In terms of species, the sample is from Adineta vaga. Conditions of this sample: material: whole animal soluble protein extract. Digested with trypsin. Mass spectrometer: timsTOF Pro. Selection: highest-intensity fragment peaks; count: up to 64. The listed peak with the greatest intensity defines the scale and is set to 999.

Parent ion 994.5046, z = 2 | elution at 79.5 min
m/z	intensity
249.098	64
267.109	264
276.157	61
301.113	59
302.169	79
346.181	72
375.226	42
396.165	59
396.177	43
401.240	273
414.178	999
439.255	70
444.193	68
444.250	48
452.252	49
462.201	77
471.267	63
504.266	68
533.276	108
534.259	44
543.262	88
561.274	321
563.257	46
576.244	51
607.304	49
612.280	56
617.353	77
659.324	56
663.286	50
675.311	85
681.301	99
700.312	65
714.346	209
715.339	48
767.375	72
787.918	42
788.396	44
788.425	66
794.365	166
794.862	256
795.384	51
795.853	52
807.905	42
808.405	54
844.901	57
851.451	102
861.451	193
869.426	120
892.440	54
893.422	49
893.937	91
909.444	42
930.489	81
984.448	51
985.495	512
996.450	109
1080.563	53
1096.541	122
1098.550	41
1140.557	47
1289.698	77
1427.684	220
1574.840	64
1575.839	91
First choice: EHFP(ox)ATPLLDYALEVEK [70%]; none of these [30%]
Precursor neutral mass: 1986.995 Da
Explained peaks:
b3	414.18
prec-H2O^2	985.50
b2	267.11
y15^2	861.45
y7	851.45
b6-H2O	681.30
y14 13C	1575.84
y11	1289.70
y5	617.35
internal PLLD	439.26
y4	504.27
y14^2 13C	788.43
b2-H2O	249.10
y14	1574.84
y2	276.16
b3-H2O	396.17
b8	909.44
y3	375.23
y14^2	787.92